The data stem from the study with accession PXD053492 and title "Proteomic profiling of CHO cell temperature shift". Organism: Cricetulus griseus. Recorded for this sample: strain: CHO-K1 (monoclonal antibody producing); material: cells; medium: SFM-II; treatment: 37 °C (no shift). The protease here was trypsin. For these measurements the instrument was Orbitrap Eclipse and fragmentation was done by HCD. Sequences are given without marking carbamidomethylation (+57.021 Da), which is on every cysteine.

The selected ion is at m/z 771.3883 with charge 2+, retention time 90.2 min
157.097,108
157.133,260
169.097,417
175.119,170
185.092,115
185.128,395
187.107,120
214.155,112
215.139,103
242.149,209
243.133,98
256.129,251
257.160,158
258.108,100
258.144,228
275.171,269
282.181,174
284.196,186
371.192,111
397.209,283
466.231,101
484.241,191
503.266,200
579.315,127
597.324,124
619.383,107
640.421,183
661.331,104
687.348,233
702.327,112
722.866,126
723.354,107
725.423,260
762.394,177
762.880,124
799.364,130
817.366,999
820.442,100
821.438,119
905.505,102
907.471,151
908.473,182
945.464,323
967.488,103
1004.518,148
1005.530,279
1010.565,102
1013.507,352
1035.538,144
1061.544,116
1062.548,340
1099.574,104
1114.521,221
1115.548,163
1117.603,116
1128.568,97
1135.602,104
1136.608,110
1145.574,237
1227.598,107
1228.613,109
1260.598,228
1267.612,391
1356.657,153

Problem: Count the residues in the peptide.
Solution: 14 amino acid residues.

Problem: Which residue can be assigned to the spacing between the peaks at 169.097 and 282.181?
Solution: The gap equals 113.084 and corresponds to leucine or isoleucine (L/I), which has a residue mass of 113.084.

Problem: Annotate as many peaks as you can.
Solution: int(PS-CO) at 157.097, int(AL-CO) at 157.133, b2 at 169.097, int(PS) at 185.092, int(AL) at 185.128, y2-H2O at 257.160, y2-NH3 at 258.144, y2 at 275.171, b3 at 282.181, b4 at 397.209, b5-H2O at 466.231, b5 at 484.241, b10-H2O(2+) at 503.266, b6-H2O at 579.315, b6 at 597.324, y12(2+) at 687.348, y13(2+) at 722.866, b7 at 725.423, p-H2O(2+) at 762.394, p-NH3(2+) at 762.880, y7-H2O at 799.364, y7 at 817.366, y8 at 945.464, b10-H2O at 1005.530, y10 at 1145.574, y11 at 1260.598, b12 at 1267.612, y12-NH3 at 1356.657

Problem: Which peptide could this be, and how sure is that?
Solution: PALDSLKPSNEDQK (99%)